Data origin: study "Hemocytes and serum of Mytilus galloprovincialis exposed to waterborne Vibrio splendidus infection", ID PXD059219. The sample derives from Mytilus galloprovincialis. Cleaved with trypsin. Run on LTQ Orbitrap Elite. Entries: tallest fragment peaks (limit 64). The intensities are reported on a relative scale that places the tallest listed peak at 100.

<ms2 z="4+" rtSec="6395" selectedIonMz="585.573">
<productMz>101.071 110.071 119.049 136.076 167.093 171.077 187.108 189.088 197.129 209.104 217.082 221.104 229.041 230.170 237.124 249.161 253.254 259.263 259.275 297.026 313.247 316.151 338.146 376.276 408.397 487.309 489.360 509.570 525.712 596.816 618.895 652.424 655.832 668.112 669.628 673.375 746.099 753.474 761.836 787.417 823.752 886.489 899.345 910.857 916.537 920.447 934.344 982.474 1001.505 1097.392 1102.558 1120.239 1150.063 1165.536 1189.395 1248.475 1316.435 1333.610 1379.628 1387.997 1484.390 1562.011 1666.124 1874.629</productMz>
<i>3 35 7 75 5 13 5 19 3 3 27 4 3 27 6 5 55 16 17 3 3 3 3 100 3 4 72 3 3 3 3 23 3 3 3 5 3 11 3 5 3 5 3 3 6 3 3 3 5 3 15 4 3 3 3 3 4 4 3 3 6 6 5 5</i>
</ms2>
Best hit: TDVNGEK[+229.1629]EHALYTYLK[+229.1629] (99%)
Mods: a TMT 6/10/11-plex tag on K7 and a TMT 6/10/11-plex tag on K16; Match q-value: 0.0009; Neutral mass: 2338.263 Da
Fragment assignments:
ion	m/z
immonium H	110.071
immonium Y	136.076
a_2	189.088
internal HA	209.104
b_2	217.082
cleaved tag	230.170
b_3	316.151
internal EHA	338.146
y_1	376.276
internal EK[+229.1629]	487.309
y_2	489.360
y_3	652.424
b_10^2	655.832
internal GEK[+229.1629]E	673.375
y_4	753.474
y_5	916.537
b_8	1102.558